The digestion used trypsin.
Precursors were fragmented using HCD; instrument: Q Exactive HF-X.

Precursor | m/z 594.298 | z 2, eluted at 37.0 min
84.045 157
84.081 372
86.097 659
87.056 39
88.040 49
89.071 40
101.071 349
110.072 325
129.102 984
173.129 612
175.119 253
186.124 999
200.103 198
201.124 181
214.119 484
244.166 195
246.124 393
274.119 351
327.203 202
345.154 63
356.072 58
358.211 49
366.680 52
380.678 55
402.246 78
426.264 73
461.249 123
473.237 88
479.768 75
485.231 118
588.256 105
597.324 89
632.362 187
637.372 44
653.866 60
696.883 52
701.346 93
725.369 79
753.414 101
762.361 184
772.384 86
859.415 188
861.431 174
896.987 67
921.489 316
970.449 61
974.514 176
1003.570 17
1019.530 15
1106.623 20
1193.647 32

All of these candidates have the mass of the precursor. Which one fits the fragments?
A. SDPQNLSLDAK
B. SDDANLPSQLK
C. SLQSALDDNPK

(C)

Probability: 0.99
Assigned peaks: 244.166 = y2; 358.211 = y3; 473.237 = y4; 701.346 = y6; 772.384 = y7; 859.415 = y8; 201.124 = b2; 129.102 = y1-H2O; 970.449 = y9-NH3; 485.231 = y9-H2O++; 173.129 = a2; 84.045 = immonium Q-NH3; 84.081 = immonium K-NH3; 86.097 = immonium L/I; 87.056 = immonium N; 88.040 = immonium D; 101.071 = immonium Q